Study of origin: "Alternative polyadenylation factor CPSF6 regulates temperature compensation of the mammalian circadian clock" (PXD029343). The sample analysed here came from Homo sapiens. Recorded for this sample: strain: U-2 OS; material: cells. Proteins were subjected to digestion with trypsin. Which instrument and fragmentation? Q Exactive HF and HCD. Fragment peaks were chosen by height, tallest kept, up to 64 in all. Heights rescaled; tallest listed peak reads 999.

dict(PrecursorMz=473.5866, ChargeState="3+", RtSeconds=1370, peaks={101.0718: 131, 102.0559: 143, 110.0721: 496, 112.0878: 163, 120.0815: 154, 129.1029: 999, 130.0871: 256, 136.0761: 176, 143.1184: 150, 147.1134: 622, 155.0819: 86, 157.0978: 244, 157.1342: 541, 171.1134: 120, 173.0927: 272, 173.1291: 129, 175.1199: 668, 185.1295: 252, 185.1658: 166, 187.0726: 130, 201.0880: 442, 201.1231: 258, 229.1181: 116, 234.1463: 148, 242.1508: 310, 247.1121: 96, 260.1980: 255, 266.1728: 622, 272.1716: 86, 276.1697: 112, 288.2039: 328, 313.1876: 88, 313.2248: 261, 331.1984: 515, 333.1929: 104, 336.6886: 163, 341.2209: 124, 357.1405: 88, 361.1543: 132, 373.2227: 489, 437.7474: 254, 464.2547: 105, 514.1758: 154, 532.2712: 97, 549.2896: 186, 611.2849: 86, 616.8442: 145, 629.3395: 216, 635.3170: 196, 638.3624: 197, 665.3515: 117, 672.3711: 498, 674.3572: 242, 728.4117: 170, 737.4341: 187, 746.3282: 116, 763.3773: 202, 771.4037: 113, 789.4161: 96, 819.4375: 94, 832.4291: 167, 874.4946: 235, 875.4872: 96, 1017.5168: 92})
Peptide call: AN(+0.98)GTTVHVGIHPSK (near certain, 99%)
Modifications: deamidation on N2 | Molecular formula: C61H99N19O20 | Mass error: +4.6 ppm | Matched intensity: 35% | Cleavages seen: 8 of 13 | Residues whose order the peaks leave open: G3-V6, G9-H11
Peaks accounted for: 110.0721 (H immonium), 129.1029 (y1-H2O), 130.0871 (y1-NH3), 147.1134 (y1), 157.0978 (y3-H2O 2+), 187.0726 (b2), 234.1463 (y2), 313.1876 (y3-H2O), 331.1984 (y3), 437.7474 (y8 2+), 616.8442 (y12 2+), 638.3624 (y6), 665.3515 (y13-H2O 2+), 674.3572 (y13 2+), 737.4341 (y7), 763.3773 (b8-H2O), 874.4946 (y8)